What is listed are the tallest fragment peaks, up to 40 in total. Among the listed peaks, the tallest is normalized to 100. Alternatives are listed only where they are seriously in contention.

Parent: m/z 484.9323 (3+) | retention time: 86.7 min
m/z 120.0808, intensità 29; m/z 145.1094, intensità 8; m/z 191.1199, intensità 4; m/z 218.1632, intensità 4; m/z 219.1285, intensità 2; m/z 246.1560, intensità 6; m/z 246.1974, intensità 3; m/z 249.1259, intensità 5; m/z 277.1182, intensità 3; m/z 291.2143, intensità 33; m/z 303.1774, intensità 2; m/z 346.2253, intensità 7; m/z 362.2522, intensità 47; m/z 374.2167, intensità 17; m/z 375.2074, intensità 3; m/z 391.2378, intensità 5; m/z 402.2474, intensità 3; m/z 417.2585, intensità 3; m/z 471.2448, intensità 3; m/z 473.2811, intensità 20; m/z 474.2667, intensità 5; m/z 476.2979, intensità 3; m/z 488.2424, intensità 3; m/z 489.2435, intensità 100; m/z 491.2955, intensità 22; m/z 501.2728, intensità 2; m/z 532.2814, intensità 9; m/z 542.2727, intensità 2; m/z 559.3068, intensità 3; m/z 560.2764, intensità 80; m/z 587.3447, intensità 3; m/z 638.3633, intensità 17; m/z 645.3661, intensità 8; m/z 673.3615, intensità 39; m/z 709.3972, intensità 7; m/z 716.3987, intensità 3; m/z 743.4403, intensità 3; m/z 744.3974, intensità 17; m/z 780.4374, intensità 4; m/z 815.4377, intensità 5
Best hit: [iTRAQ4plex]-TGADALAAFEAK[iTRAQ4plex]
ID confidence: very strong
Mods: an iTRAQ 4-plex tag on the N-terminus and an iTRAQ 4-plex tag on K12; Elemental formula: C59[13C]6H105N15[15N]2O20; Theoretical neutral mass: 1451.7864 Da; Mass error: -7.8 ppm; Explained intensity: 91%; Cleavages seen: 11 of 11; Source protein: Glycine cleavage system H protein (gcvH, A0A2W1KMN8); Protein positions: 125-136; Observed mass: 1451.775 Da
Peaks accounted for: 291.21 -> y1; 362.25 -> y2; 491.30 -> y3; 638.36 -> y4; 709.40 -> y5; 780.44 -> y6; 246.16 -> b1; 303.18 -> b2; 374.22 -> b3; 489.24 -> b4; 560.28 -> b5; 673.36 -> b6; 744.40 -> b7; 815.44 -> b8; 473.28 -> y3-H2O; 474.27 -> y3-NH3; 542.27 -> b5-H2O; 218.16 -> a1; 346.23 -> a3; 532.28 -> a5; 645.37 -> a6; 277.12 -> int FE; 120.08 -> F immonium; 145.11 -> whole tag

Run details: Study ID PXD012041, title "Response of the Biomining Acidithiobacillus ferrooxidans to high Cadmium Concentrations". Derived from Acidithiobacillus ferrooxidans ATCC 53993. Recorded for this sample: strain: ATCC 53993; material: cells; itraq mix: control (114), adapted to 100 mM CdSO4 (115), 60 min shock in 75 mM CdSO4 (116). The protein sample was treated with trypsin for digestion. The mass spectrometer used for acquisition was TripleTOF 5600.